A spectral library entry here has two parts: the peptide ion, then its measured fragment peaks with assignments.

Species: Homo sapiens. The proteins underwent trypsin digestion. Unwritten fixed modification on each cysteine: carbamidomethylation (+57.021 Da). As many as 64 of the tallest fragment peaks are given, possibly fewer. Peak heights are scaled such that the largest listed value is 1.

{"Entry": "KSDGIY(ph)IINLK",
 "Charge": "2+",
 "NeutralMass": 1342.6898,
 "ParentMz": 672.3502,
 "peaks": [[105.465, 0.095], [130.768, 0.109], [213.875, 0.109], [260.198, 0.368, "y2"], [260.216, 0.095], [267.395, 0.092], [292.153, 0.635], [322.679, 0.089], [374.238, 0.165, "y3"], [458.772, 0.102], [463.050, 0.102], [488.322, 0.786], [553.660, 0.332], [584.245, 0.431], [600.404, 0.503, "y5"], [608.307, 0.589, "y10 2+"], [624.364, 0.648], [654.835, 0.434], [659.294, 0.267], [663.349, 1.000, "parent-H2O 2+"], [663.369, 0.573], [663.830, 0.629], [663.840, 0.411, "parent-NH3 2+"], [668.866, 0.296], [673.998, 0.181], [674.436, 0.197], [674.839, 0.105], [675.226, 0.211], [679.337, 0.243], [802.394, 0.286], [827.418, 0.596], [829.383, 0.441], [830.397, 0.197], [836.391, 0.549], [842.370, 0.135], [843.425, 0.171], [843.448, 0.211, "y6"], [843.499, 0.299], [844.429, 0.510], [844.460, 0.243], [858.383, 0.461], [858.398, 0.115], [867.441, 0.168], [956.410, 0.398], [971.479, 0.243], [1013.532, 0.487, "y8"], [1049.466, 0.316], [1050.681, 0.099], [1070.494, 0.368], [1084.498, 0.368], [1084.509, 0.352, "b9"], [1084.534, 0.253], [1111.551, 0.405, "y9-NH3"], [1120.608, 0.566], [1128.578, 0.355, "y9"], [1197.597, 0.487, "b10"], [1198.622, 0.448], [1199.600, 0.283], [1215.588, 0.227], [1215.602, 0.569, "y10"], [1215.615, 0.332], [1225.588, 0.290], [1225.598, 0.490], [1226.020, 0.201]]}
Est. probability: 0.99

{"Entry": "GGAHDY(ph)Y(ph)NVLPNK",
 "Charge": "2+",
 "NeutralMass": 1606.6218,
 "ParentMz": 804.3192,
 "peaks": [[261.153, 0.101, "y2"], [323.168, 0.092], [323.177, 0.066], [340.195, 0.102], [341.178, 0.134, "y3-NH3"], [341.187, 0.072], [358.207, 1.000, "y3"], [358.237, 0.064], [360.209, 0.067], [376.095, 0.062], [438.168, 0.205, "b5"], [439.134, 0.085], [446.148, 0.057], [471.299, 0.076, "y4"], [529.231, 0.065], [555.204, 0.070], [569.171, 0.191, "b9 2+"], [617.694, 0.074], [633.225, 0.072], [635.764, 0.075], [648.297, 0.065], [654.741, 0.076], [674.277, 0.078], [678.285, 0.070], [681.215, 0.089, "b6"], [699.777, 0.057], [706.283, 0.069], [707.236, 0.072], [711.784, 0.127, "y10 2+"], [712.275, 0.151], [739.140, 0.059], [740.854, 0.070], [746.816, 0.062], [747.304, 0.061, "y11 2+"], [748.168, 0.075], [755.320, 0.125, "parent-H3PO4 2+"], [755.341, 0.210], [755.384, 0.094], [762.367, 0.070], [764.345, 0.077], [765.702, 0.097], [785.253, 0.059], [787.202, 0.062], [795.286, 0.064], [795.308, 0.126], [795.317, 0.062, "parent-H2O 2+"], [795.328, 0.056], [795.362, 0.059], [795.820, 0.135, "parent-NH3 2+"], [796.307, 0.356], [796.798, 0.086], [806.049, 0.061], [827.432, 0.059], [898.882, 0.058], [924.234, 0.073, "b7"], [937.473, 0.056], [1038.278, 0.131, "b8"], [1137.328, 0.097], [1137.347, 0.170, "b9"], [1171.479, 0.109], [1245.438, 0.064], [1250.429, 0.905, "b10"], [1250.614, 0.059], [1286.489, 0.059]]}
Est. probability: 0.99

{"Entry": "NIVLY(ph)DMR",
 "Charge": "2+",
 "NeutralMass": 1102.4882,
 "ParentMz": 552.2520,
 "peaks": [[282.192, 0.038], [293.160, 0.023], [306.160, 0.063, "y2"], [307.158, 0.028], [321.869, 0.036], [327.206, 0.085, "b3"], [354.250, 0.055], [357.123, 0.039, "LY(ph) internal"], [373.762, 0.023], [389.151, 0.059, "y5 2+"], [392.297, 0.012], [403.784, 0.037], [405.162, 0.037], [405.176, 0.039], [414.149, 0.021], [415.739, 0.038], [421.190, 0.038, "y3"], [438.683, 0.039, "y6 2+"], [438.724, 0.047], [439.734, 0.029], [442.909, 0.041], [447.860, 0.027], [457.739, 0.053], [460.944, 0.044], [466.203, 0.019], [472.147, 0.032, "LY(ph)D internal"], [472.906, 0.034], [500.220, 0.092], [535.222, 0.044], [571.217, 0.033, "VLY(ph)D internal"], [577.271, 0.048], [585.191, 0.021], [647.222, 0.025], [664.220, 0.194, "y4"], [666.682, 0.018], [685.264, 0.016], [697.325, 0.017], [701.722, 0.012], [702.258, 0.028], [761.293, 0.028], [777.300, 0.377, "y5"], [777.326, 0.045], [777.362, 0.028], [779.288, 0.021], [779.324, 0.026], [787.293, 0.024], [796.439, 0.014], [797.872, 0.049], [834.351, 0.061], [842.372, 0.031], [858.244, 0.021], [859.344, 0.021, "y6-NH3"], [876.341, 0.033], [876.371, 1.000, "y6"], [876.395, 0.185], [876.990, 0.014], [877.417, 0.041], [878.385, 0.018], [878.663, 0.014], [884.761, 0.013], [886.360, 0.032], [989.450, 0.049, "y7"], [999.444, 0.195], [1000.568, 0.048]]}
Est. probability: 0.99

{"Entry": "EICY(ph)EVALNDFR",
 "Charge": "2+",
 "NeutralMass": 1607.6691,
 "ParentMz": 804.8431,
 "peaks": [[197.125, 0.070], [225.120, 0.103, "b2-H2O"], [322.185, 0.156, "y2"], [385.154, 0.077, "b3-H2O"], [404.063, 0.069], [505.126, 0.067], [529.224, 0.099], [533.111, 0.071, "CY(ph)E internal"], [534.112, 0.079], [538.197, 0.072], [544.190, 0.077], [546.373, 0.067], [550.171, 0.077], [551.258, 0.654, "y4"], [553.258, 0.103], [561.238, 0.069], [592.675, 0.091], [600.251, 0.062], [602.763, 0.077], [613.214, 0.069], [628.181, 0.084, "b4-H2O"], [628.194, 0.063], [632.183, 0.140], [646.195, 0.068, "b4"], [646.210, 0.070], [648.192, 0.082], [652.520, 0.108], [664.338, 0.583, "y5"], [664.354, 0.073], [673.275, 0.082], [679.253, 0.064], [683.776, 0.633, "y10 2+"], [683.792, 0.099], [684.318, 0.136], [735.376, 1.000, "y6"], [735.395, 0.069], [735.422, 0.065], [736.402, 0.075], [736.850, 0.086], [740.816, 0.117], [750.825, 0.105], [756.354, 0.099], [757.226, 0.401, "b5-H2O"], [757.240, 0.099], [775.236, 0.062, "b5"], [787.335, 0.092], [795.267, 0.085], [796.852, 0.080], [834.445, 0.227, "y7"], [874.307, 0.150, "b6"], [875.324, 0.082], [927.322, 0.097], [927.337, 0.104, "b7-H2O"], [930.383, 0.068], [945.347, 0.074, "b7"], [946.515, 0.077], [963.482, 0.143, "y8"], [963.504, 0.079], [1022.433, 0.089], [1058.530, 0.070], [1073.387, 0.070], [1206.520, 0.212, "y9"], [1226.646, 0.084], [1370.550, 0.065]]}
Est. probability: 0.99

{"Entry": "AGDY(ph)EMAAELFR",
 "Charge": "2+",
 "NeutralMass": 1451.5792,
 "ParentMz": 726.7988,
 "peaks": [[244.107, 0.344], [322.184, 0.464, "y2"], [345.088, 0.243], [355.195, 0.410], [435.275, 0.281, "y3"], [487.116, 0.292, "b4"], [514.227, 0.279], [531.238, 0.302], [545.058, 0.236], [564.312, 0.920, "y4"], [564.323, 0.243], [565.323, 0.261], [570.162, 0.152], [598.156, 0.179, "b5-H2O"], [600.174, 0.259], [606.749, 0.245], [616.171, 0.400, "b5"], [616.181, 0.219], [617.345, 0.120, "y5-H2O"], [627.281, 0.236], [631.142, 0.216], [634.893, 0.120], [635.352, 0.407, "y5"], [655.189, 0.241], [662.767, 0.322, "y10 2+"], [671.207, 0.311], [673.631, 0.216], [682.277, 0.261, "y11-H2O 2+"], [689.196, 0.273], [690.181, 0.130], [691.780, 0.236], [691.793, 0.147], [692.780, 0.328], [706.230, 0.129], [706.389, 1.000, "y6"], [706.406, 0.266], [707.383, 0.257], [707.934, 0.129], [718.285, 0.245, "parent-NH3 2+"], [718.799, 0.299], [719.278, 0.181], [729.189, 0.205, "b6-H2O"], [747.199, 0.228], [747.208, 0.656, "b6"], [747.274, 0.183], [749.208, 0.257], [752.931, 0.147], [759.246, 0.139], [790.257, 0.156], [798.891, 0.308], [818.242, 0.245, "b7"], [818.256, 0.147], [820.390, 0.266, "y7-NH3"], [837.437, 0.264, "y7"], [837.445, 0.121], [842.373, 0.232], [889.276, 0.221, "b8"], [890.268, 0.129], [891.299, 0.141], [966.461, 0.188], [966.470, 0.123, "y8"], [967.469, 0.326], [1019.319, 0.138], [1131.399, 0.275, "b10"]]}
Est. probability: 0.99

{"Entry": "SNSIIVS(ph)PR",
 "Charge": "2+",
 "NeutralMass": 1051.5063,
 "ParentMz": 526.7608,
 "peaks": [[261.121, 0.052, "a3"], [271.102, 0.078, "b3-H2O"], [281.215, 0.044], [289.109, 0.148], [341.192, 0.048, "y3-H3PO4"], [357.175, 0.086], [357.187, 0.051], [360.147, 0.064], [375.050, 0.053], [384.187, 0.053, "b4-H2O"], [384.195, 0.046], [384.242, 0.041], [385.173, 0.047, "b4-NH3"], [397.680, 0.061], [398.669, 0.063], [417.218, 0.048, "y7-H2O 2+"], [439.173, 0.085, "y3"], [440.262, 0.383, "y4-H3PO4"], [440.274, 0.044], [440.281, 0.051], [452.246, 0.058], [468.255, 0.104], [468.765, 0.074], [480.265, 0.049], [487.253, 0.060], [487.286, 0.047], [488.293, 0.047], [508.240, 0.052], [522.301, 0.051], [538.234, 0.052], [538.242, 0.160, "y4"], [542.267, 0.059], [544.279, 0.047], [551.358, 0.041], [553.347, 0.942, "y5-H3PO4"], [553.374, 0.043], [554.359, 0.077], [555.371, 0.047], [559.264, 0.045], [570.159, 0.066], [599.289, 0.091], [601.294, 0.058], [601.304, 0.048], [607.365, 0.045], [620.285, 0.041], [623.382, 0.043], [651.326, 1.000, "y5"], [661.329, 0.060], [666.426, 0.100, "y6-H3PO4"], [667.350, 0.044], [667.428, 0.117], [707.430, 0.046], [753.454, 0.045], [753.470, 0.194], [763.371, 0.044], [764.363, 0.109], [764.409, 0.260, "y6"], [764.432, 0.069], [772.372, 0.091], [789.413, 0.064], [840.365, 0.050], [851.441, 0.269, "y7"], [852.429, 0.045], [980.396, 0.045]]}
Est. probability: 0.99